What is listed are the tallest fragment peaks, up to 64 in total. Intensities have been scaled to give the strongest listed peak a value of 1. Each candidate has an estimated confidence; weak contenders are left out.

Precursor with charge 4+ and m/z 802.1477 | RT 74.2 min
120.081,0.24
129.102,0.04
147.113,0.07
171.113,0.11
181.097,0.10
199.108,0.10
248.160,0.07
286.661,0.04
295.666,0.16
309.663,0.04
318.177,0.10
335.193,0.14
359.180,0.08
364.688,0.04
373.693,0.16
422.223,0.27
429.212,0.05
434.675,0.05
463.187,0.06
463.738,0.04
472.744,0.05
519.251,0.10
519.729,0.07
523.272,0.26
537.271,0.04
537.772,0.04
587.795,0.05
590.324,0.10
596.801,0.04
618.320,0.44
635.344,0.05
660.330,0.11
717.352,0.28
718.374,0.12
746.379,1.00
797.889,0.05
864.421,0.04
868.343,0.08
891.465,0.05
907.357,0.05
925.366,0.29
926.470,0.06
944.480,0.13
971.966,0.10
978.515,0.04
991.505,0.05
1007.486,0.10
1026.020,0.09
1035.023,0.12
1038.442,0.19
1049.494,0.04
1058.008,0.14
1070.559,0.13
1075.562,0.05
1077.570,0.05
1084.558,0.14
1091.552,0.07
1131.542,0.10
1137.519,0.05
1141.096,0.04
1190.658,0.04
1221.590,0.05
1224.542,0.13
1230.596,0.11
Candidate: SSRTSVQPTFTASQYRALSVLGC(triox)GHTSSTK (prob. 90%)
Modified residues: trioxidation on C23; Chemical formula: C133H217N41O49S; Theoretical neutral mass: 3204.5470 Da; Precursor mass error: +4.6 ppm; Share of listed intensity explained: 89%; Neutral mass: 3204.562 Da; Stretches of unproven order: S1-S5, P8-T9, S13-Q14, Y15-L18
Interpreted peaks:
120.081,0.24 [imm F]
129.102,0.04 [y1-H2O+]
147.113,0.07 [y1+]
171.113,0.11 [internal LG]
181.097,0.10 [internal PT-H2O]
199.108,0.10 [internal PT]
248.160,0.07 [y2+]
286.661,0.04 [?]
295.666,0.16 [?]
309.663,0.04 [b6++]
318.177,0.10 [?]
335.193,0.14 [y3+]
359.180,0.08 [y7++]
364.688,0.04 [b7-H2O++]
373.693,0.16 [b7++]
422.223,0.27 [y4+]
429.212,0.05 [?]
434.675,0.05 [y8++]
463.187,0.06 [y9++]
463.738,0.04 [b9-H2O++]
472.744,0.05 [b9++]
519.251,0.10 [b5+]
519.729,0.07 [y10++]
523.272,0.26 [y5+]
537.271,0.04 [b10-H2O++]
537.772,0.04 [b10-H2O++ M+1]
587.795,0.05 [b11-H2O++]
590.324,0.10 [a6+]
596.801,0.04 [b11++]
618.320,0.44 [b6+]
635.344,0.05 [?]
660.330,0.11 [y6+]
717.352,0.28 [y7+]
718.374,0.12 [?]
746.379,1.00 [b7+]
797.889,0.05 [parent-NH3++++]
864.421,0.04 [y16++]
868.343,0.08 [y8+]
891.465,0.05 [?]
907.357,0.05 [y9-H2O+]
925.366,0.29 [y9+]
926.470,0.06 [b9-H2O+]
944.480,0.13 [b9+]
971.966,0.10 [y18++]
978.515,0.04 [?]
991.505,0.05 [b18++]
1007.486,0.10 [y19++]
1026.020,0.09 [b19-H2O++]
1035.023,0.12 [b19++]
1038.442,0.19 [y10+]
1049.494,0.04 [y20-NH3++]
1058.008,0.14 [y20++]
1070.559,0.13 [?]
1075.562,0.05 [b20-H2O++]
1077.570,0.05 [?]
1084.558,0.14 [b20++]
1091.552,0.07 [b10+]
1131.542,0.10 [y21++]
1137.519,0.05 [y11+]
1141.096,0.04 [b21++]
1190.658,0.04 [?]
1221.590,0.05 [y23-H2O++]
1224.542,0.13 [y12+]
1230.596,0.11 [y23++]

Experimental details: The peptides come from proteins digested with trypsin. Mass spectrometer Orbitrap Exploris 480, fragmentation HCD.